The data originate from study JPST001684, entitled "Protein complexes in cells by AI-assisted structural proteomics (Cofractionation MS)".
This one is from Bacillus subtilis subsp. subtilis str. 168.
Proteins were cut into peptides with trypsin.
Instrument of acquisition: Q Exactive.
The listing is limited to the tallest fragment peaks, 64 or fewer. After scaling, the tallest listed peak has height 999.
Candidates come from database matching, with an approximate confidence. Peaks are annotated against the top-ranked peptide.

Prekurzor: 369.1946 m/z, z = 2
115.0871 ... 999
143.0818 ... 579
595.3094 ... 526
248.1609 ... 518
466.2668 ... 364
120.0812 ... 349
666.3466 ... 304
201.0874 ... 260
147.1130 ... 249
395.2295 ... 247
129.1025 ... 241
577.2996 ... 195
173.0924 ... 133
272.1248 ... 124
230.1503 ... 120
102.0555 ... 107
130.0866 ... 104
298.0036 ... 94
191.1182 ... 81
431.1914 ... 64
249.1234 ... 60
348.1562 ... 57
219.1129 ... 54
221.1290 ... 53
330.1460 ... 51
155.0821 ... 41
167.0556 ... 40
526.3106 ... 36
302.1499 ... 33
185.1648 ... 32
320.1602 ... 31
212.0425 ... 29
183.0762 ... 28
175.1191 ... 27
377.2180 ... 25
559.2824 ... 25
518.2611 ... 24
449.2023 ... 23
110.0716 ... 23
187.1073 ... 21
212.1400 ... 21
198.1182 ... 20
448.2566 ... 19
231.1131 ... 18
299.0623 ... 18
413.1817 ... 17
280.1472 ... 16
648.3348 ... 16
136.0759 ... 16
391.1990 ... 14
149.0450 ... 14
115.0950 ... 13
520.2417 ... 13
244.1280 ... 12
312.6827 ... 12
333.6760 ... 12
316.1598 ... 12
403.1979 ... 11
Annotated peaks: {"y1": 147.1130, "y2": 248.1609, "y3": 395.2295, "y4": 466.2668, "y5": 595.3094, "y6": 666.3466, "y6++": 333.6760, "b2": 143.0818, "b3": 272.1248, "y1-H2O": 129.1025, "y1-NH3": 130.0866, "y2-H2O": 230.1503, "y3-H2O": 377.2180, "y4-H2O": 448.2566, "y5-H2O": 577.2996, "y6-H2O": 648.3348, "a2": 115.0871, "a3": 244.1280, "int AE-CO": 173.0924, "int AE-H2O": 183.0762, "int AF-CO": 191.1182, "int AE": 201.0874, "int AF": 219.1129, "int FT-CO": 221.1290, "int FT-H2O": 231.1131, "int FT": 249.1234, "int AFT-H2O": 302.1499, "int AFT": 320.1602, "int EAF-H2O": 330.1460, "int EAF": 348.1562, "int EAFT": 449.2023, "Imm-E": 102.0555, "Imm-F": 120.0812}
Top hit: AAEAFTK (high)
Molecular formula: C33H52N8O11
Theoretical neutral mass: 736.3756 Da
Mass error: -1.2 ppm
Explained intensity: 90%